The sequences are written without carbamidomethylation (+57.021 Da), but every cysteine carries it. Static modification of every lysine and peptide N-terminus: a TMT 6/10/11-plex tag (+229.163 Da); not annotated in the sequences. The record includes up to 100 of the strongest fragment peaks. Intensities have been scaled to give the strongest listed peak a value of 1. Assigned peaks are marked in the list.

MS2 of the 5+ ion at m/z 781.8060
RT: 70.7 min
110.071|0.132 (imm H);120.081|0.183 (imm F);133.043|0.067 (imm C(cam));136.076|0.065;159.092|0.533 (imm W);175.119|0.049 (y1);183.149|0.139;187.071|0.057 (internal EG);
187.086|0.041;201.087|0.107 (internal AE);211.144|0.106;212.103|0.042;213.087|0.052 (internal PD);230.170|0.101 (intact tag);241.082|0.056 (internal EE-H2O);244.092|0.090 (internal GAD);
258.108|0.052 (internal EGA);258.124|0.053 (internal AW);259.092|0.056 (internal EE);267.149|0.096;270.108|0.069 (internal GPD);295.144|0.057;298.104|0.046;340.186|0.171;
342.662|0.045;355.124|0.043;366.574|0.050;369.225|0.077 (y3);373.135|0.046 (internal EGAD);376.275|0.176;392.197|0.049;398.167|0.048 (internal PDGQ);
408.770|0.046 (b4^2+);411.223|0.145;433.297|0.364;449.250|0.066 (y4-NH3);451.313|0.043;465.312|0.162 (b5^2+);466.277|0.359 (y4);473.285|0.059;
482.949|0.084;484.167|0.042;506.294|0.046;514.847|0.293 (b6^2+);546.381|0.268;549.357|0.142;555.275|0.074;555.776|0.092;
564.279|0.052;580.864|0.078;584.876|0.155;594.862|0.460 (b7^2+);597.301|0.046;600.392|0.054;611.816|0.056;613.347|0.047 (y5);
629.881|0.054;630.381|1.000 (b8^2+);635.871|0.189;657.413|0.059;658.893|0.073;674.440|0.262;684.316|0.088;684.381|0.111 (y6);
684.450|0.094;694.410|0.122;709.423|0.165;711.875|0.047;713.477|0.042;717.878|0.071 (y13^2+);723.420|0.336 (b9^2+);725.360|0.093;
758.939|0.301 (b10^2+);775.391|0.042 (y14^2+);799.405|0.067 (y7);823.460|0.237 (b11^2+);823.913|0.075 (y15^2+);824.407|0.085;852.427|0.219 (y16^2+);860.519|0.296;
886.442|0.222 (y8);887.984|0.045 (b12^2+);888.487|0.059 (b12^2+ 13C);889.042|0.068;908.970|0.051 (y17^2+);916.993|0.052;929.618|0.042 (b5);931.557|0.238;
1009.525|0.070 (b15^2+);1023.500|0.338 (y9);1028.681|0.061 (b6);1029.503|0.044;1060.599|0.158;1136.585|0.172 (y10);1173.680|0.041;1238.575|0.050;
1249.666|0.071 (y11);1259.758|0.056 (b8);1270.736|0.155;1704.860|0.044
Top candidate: KGATLVCAWAEEGADALGPDGQLLHSDAFPPPR, near certain, 99%
PTMs: only the fixed ones
Elemental formula: C168[13C]8H272N44[15N]2O52S
Theoretical neutral mass: 3903.9984 Da
Error: -1.2 ppm
Cleavages seen: 25 of 32
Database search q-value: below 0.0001
Source protein: Ketohexokinase (Khk, P97328)
Position in protein: 217-249
Neutral mass: 3903.994 Da
Order not shown by the fragments: K1-T4, G13-D15, G21-Q22

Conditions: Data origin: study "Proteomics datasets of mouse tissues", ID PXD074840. Source organism: Mus musculus. The sample: strain: C57BL/6N; sex: male and female mixed in TMT set. Digestion enzyme: trypsin. Mass spectrometer: Orbitrap Exploris 240. Fragmentation method: HCD.